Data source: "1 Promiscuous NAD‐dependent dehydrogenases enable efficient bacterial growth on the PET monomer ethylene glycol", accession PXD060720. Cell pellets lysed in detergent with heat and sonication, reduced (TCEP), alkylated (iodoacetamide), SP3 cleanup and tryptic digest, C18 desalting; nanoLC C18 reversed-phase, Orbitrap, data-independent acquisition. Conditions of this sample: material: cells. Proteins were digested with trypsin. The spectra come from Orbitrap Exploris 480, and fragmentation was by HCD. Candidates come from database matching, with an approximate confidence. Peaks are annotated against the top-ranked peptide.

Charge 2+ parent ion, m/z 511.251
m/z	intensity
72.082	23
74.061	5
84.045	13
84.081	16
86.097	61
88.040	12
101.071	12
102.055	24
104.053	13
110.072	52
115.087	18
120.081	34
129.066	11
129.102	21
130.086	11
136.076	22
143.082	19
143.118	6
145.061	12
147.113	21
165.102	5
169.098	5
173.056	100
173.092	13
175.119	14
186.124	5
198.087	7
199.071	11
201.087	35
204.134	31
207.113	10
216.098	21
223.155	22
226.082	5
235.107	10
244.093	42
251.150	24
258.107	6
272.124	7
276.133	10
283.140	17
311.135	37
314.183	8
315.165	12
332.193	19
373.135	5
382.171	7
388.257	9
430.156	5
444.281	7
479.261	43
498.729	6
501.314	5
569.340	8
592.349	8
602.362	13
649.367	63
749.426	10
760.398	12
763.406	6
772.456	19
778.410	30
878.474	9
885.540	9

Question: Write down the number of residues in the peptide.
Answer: Length: 10 residues.

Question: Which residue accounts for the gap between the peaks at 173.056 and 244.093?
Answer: The observed gap, 71.037, agrees with the residue mass of alanine (A), 71.037.

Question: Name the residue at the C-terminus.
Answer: Residue: lysine (K).

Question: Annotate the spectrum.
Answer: 173.056 b2, 649.367 y6, 86.097 Imm-L/I, 479.261 y4, 244.093 b3, 201.087 internal AE, 120.081 Imm-F, 204.134 y2, 778.410 y7, 102.055 Imm-E, 216.098 a3, 147.113 y1, 129.102 y1-H2O, 332.193 y3, 84.081 Imm-K-NH3, 173.092 internal AE-CO, 84.045 Imm-E-H2O, 760.398 y7-H2O, 101.071 Imm-Q, 145.061 a2, 315.165 y3-NH3, 88.040 a1, 130.086 y1-NH3, 129.066 internal GA, 276.133 internal FQ, 314.183 y3-H2O, 592.349 y5, 258.107 internal GAE, 226.082 b3-H2O, 186.124 y2-H2O, 373.135 b4, 430.156 b5

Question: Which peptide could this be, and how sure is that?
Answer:
1. N[Deamidated]GAEGIFQGK: 98%

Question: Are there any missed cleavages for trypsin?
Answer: No.

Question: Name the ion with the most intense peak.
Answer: The peak at m/z 173.056 belongs to b2, i.e. the first 2 residues (NG), charge 1+.

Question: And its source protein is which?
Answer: SufBD protein (Pden_3967, A1B939), residues 327 to 336.

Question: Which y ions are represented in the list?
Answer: y1, y2, y3, y4, y5, y6 and y7.